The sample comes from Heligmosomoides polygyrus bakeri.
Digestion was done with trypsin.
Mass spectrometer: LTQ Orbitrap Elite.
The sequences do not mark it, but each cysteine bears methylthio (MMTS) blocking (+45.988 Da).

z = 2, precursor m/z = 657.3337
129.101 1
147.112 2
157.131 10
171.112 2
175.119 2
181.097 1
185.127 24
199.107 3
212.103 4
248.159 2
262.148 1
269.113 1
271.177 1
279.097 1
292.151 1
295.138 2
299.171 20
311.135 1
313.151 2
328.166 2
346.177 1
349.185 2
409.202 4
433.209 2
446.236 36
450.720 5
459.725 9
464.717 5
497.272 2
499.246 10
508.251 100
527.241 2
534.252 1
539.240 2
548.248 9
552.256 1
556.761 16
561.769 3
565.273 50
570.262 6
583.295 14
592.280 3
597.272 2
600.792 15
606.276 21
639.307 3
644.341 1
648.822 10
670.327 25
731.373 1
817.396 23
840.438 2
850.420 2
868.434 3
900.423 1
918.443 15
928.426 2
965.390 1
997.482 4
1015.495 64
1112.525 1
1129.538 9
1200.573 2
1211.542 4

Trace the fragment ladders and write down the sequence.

Since the precursor at m/z 657.3337 has charge 2+, its neutral mass is 1312.653 Da.

y series from the C-terminal end, starting value H2O + H+ (19.018):
y1 175.119: +156.101 = R
y2 262.148: +87.029 = S
y3 349.185: +87.037 = S
y4 446.236: +97.051 = P
y5 583.295: +137.059 = H
y6 670.327: +87.032 = S
y7 817.396: +147.069 = F
y8 918.443: +101.047 = T
y9 1015.495: +97.052 = P
y10 1129.538: +114.043 = N
y11 1200.573: +71.035 = A
The whole peptide (MH+) lies 113.09 above the last y ion, matching L/I

b ions, from the N-terminus, starting at a proton (1.007):
b2 185.127: +184.120 = maybe A + L/I; order not shown
b3 299.171: +114.044 = N
b5 497.272: +198.101 = maybe P + T; order not shown
b6 644.341: +147.069 = F
b7 731.373: +87.032 = S
b8 868.434: +137.061 = H

The assignment is LANPTFSHPSSR, and calculation gives its mass as 1312.652 Da. Caveat: nothing in these steps tells L from I.

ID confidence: near certain
Interpreted peaks:
ion	m/z
a2+	157.131
int. PT-CO	171.112
y1+	175.119
int. PT-H2O	181.097
b2+	185.127
int. PT	199.107
int. NP	212.103
y2+	262.148
a3+	271.177
int. NPT-H2O	295.138
b3+	299.171
int. NPT	313.151
int. PTF-H2O	328.166
int. PTF	346.177
y3+	349.185
y7++	409.202
int. PTFS	433.209
y4+	446.236
y8-H2O++	450.720
y8++	459.725
b5+	497.272
y9-H2O++	499.246
y9++	508.251
y10-NH3++	556.761
b11-NH3++	561.769
y10++	565.273
y5+	583.295
y11-NH3++	592.280
y11++	600.792
b6+	644.341
precursor-NH3++	648.822
y6+	670.327
b7+	731.373
y7+	817.396
a8+	840.438
b8-H2O+	850.420
b8+	868.434
y8+	918.443
y9-H2O+	997.482
y9+	1015.495
y10+	1129.538
y11+	1200.573